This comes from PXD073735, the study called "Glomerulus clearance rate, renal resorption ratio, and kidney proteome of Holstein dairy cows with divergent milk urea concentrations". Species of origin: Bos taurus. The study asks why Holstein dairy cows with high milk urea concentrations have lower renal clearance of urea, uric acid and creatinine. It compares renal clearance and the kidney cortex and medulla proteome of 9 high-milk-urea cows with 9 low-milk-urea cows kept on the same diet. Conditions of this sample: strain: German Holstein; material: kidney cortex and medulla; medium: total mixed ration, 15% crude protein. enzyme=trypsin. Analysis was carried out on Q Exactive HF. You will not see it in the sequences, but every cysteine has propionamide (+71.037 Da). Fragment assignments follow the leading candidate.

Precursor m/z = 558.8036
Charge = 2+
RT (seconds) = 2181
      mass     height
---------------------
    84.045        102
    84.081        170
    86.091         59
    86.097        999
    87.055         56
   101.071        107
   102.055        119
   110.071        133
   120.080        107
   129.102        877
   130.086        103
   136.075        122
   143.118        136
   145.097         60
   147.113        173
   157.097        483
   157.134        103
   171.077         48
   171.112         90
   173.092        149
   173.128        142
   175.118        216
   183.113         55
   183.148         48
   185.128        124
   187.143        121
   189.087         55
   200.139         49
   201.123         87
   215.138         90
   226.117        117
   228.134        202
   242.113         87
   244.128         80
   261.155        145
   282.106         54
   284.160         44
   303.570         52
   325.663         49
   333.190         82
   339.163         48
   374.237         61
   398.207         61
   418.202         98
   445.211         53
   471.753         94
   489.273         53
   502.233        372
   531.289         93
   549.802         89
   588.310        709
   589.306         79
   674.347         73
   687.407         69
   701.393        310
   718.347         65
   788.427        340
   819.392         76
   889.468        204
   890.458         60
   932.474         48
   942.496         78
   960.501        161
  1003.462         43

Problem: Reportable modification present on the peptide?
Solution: No, there is none to report.

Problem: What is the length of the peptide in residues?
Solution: 11 residues in total.

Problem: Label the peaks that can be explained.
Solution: 86.10 = imm(L/I); 129.10 = a2; 588.31 = y5; 157.10 = b2; 788.43 = y7; 701.39 = y6; 175.12 = y1; 889.47 = y8; 228.13 = b3; 960.50 = y9; 173.09 = internal-AT; 173.13 = internal-SL-CO; 143.12 = internal-VA-CO; 102.06 = imm(E); 84.05 = imm(E-H2O); 418.20 = y3; 471.75 = y9-H2O(2+); 531.29 = y4; 171.11 = internal-VA; 549.80 = precursor-H2O(2+); 201.12 = internal-SL; 942.50 = b10; 398.21 = b5-H2O; 145.10 = internal-AT-CO; 87.06 = imm(N); 183.11 = internal-SL-H2O; 189.09 = internal-TS; 200.14 = a3; 171.08 = internal-TS-H2O

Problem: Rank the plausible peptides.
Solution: GVATSLGLNER (0.99)

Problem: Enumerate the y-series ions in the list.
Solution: y1, y3, y4, y5, y6, y7, y8 and y9.

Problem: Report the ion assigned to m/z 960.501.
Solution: You are looking at y9 at m/z 960.501, which corresponds to the last 9 residues (ATSLGLNER), charge 1+.

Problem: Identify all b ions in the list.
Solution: b2, b3 and b10.